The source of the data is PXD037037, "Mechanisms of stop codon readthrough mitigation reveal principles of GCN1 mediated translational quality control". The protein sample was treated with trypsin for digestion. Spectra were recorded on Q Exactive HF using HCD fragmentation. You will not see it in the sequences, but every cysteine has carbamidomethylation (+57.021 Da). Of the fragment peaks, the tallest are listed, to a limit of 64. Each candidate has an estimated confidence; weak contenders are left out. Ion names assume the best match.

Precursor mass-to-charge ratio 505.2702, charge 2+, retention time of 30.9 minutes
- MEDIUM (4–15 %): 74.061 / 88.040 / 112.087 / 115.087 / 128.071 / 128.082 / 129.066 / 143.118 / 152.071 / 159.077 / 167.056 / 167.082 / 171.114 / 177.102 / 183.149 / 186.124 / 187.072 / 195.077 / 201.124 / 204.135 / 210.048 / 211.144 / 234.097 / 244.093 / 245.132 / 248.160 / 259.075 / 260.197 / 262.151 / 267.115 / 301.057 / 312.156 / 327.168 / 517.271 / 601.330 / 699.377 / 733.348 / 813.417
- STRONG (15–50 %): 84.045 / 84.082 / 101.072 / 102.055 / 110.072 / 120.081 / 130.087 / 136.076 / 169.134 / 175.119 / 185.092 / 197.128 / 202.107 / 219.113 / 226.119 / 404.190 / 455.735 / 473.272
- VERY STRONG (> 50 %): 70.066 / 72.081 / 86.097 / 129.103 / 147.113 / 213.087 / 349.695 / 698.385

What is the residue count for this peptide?
Its length is 10 residues.

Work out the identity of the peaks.
imm. P (70.066) | imm. V (72.081) | imm. T (74.061) | imm. Q-NH3 (84.045) | imm. K-NH3 (84.082) | imm. D (88.040) | imm. Q (101.072) | internal GA (129.066) | y_1-H2O (129.103) | y_1-NH3 (130.087) | y_1 (147.113) | a_2 (169.134) | internal PD-CO (185.092) | b_2 (197.128) | internal PD (213.087) | internal PQ (226.119) | y_2 (248.160) | b_3 (312.156) | internal PQT (327.168) | y_7^2 (349.695) | y_9^2 (455.735) | y_4 (473.272) | y_6 (601.330) | y_7 (698.385) | y_8 (813.417)

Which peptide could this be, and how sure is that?
VPDPGAPQTK (near certain)

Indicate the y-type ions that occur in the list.
y1, y2, y4, y6, y7, y8 and y9.

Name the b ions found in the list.
b2 and b3.